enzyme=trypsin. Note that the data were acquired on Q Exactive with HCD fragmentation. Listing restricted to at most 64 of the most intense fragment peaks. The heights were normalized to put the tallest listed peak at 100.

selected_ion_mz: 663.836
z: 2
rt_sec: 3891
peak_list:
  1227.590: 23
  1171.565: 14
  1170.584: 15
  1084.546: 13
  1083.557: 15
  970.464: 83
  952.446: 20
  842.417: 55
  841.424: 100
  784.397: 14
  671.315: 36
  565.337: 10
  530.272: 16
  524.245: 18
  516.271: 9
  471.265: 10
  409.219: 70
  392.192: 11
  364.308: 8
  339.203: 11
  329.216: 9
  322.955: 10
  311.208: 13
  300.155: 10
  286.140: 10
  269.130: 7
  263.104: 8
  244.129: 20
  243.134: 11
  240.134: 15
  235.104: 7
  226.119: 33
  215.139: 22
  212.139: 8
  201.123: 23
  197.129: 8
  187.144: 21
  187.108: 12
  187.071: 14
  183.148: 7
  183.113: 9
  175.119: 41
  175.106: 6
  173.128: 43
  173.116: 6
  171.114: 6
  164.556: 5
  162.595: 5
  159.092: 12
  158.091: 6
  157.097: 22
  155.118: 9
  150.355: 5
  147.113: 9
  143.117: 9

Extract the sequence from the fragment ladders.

The precursor at m/z 663.836, charge 2+, has a neutral mass of 1325.657 Da.

y series, C-terminal residue first, counted from water plus a proton (19.018):
y1 175.119: +156.101 = R
y3 409.219: +234.100 = a gap that fits A + Y, or F + S, or H + P (order open)
y4 524.245: +115.026 = D
y5 671.315: +147.070 = F
y6 784.397: +113.082 = L/I
y7 841.424: +57.027 = G
y8 970.464: +129.040 = E
y9 1083.557: +113.093 = L/I
y10 1170.584: +87.027 = S
y11 1227.590: +57.006 = G
Difference between MH+ and the last y ion: 99.07 = V

In the b series, reading runs from the N-terminus and begins at a proton (1.007):
b? 157.097: +156.090 = a gap that fits R, or G + V (order open)
b? 244.129: +87.032 = S

These steps get as far as VGSLEGLFD[234.100 Da]R, leaving the gaps open. L stands for leucine or isoleucine, which have the same mass.

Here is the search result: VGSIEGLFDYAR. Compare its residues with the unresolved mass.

234.100: YA, 234.100 by calculation
The whole peptide comes to 1325.662 Da, against 1325.657 measured.

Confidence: confident, 99%
What each peak is: 175.119: y1 | 409.219: y3 | 524.245: y4 | 671.315: y5 | 784.397: y6 | 841.424: y7 | 970.464: y8 | 1083.557: y9 | 1170.584: y10 | 1227.590: y11 | 157.097: b2 | 244.129: b3 | 158.091: y1-NH3 | 392.192: y3-NH3 | 952.446: y8-H2O | 226.119: b3-H2O | 339.203: b4-H2O | 143.117: int GL-CO | 171.114: int GL | 173.128: int SI-CO | 183.113: int SI-H2O | 187.071: int EG | 201.123: int SI | 215.139: int IE-CO | 243.134: int IE | 263.104: int FD | 300.155: int IEG